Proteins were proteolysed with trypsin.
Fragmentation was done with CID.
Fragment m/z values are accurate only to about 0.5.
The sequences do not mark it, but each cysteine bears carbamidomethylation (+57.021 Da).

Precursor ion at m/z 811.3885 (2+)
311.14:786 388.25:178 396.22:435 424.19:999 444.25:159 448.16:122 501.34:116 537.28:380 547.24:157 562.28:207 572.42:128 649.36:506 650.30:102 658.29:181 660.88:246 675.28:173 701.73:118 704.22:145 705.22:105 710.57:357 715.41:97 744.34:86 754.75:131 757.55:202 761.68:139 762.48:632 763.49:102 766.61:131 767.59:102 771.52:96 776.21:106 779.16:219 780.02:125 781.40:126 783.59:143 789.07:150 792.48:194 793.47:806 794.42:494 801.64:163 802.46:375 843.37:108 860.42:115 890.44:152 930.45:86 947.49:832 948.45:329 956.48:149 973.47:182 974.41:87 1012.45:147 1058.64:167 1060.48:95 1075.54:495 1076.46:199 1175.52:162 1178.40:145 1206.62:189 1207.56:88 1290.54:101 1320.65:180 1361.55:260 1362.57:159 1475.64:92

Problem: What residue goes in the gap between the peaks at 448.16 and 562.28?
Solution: A difference of 114.12 is observed; it matches asparagine (N), residue mass 114.04.

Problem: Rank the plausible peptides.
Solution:
#1 AMVNMQGQLSNTEAK [99%]

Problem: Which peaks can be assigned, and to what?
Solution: 388.25 a4, 448.16 y4, 547.24 b5, 562.28 y5, 649.36 y6, 650.30 y6+i, 658.29 b6-NH3, 660.88 y12(2+), 675.28 b6, 710.57 y13(2+), 715.41 b7-NH3, 762.48 y7, 763.49 y7+i, 802.46 precursor-H2O(2+), 843.37 b8-NH3, 860.42 b8, 890.44 y8, 930.45 y9-NH3, 947.49 y9, 948.45 y9+i, 956.48 b9-NH3, 973.47 b9, 974.41 b9+i, 1060.48 b10, 1075.54 y10, 1076.46 y10+i, 1206.62 y11, 1207.56 y11+i, 1320.65 y12, 1475.64 b14